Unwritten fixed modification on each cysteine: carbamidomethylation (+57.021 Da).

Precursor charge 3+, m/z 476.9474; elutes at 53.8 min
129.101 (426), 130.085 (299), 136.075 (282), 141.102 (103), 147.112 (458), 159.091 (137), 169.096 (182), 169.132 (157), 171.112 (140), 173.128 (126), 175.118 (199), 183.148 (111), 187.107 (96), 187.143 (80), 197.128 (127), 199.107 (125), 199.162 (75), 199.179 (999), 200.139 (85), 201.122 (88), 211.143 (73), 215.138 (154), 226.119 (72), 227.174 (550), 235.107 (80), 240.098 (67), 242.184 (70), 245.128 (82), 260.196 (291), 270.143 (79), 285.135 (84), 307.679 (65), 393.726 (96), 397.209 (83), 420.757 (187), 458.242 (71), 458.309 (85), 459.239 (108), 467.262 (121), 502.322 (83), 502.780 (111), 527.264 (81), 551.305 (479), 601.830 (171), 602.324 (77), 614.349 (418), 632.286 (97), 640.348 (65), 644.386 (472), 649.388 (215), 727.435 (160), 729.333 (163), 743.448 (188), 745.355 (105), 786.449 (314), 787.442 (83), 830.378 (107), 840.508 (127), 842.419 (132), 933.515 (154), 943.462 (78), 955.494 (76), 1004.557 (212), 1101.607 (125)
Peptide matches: none found

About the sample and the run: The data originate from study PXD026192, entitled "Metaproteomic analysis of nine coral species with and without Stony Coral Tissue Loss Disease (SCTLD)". Recorded for this sample: organism: Dichocoenia stokesii; material: coral nubbin (tissue with skeleton). Cleaved with trypsin. Acquisition instrument: Orbitrap Fusion Lumos.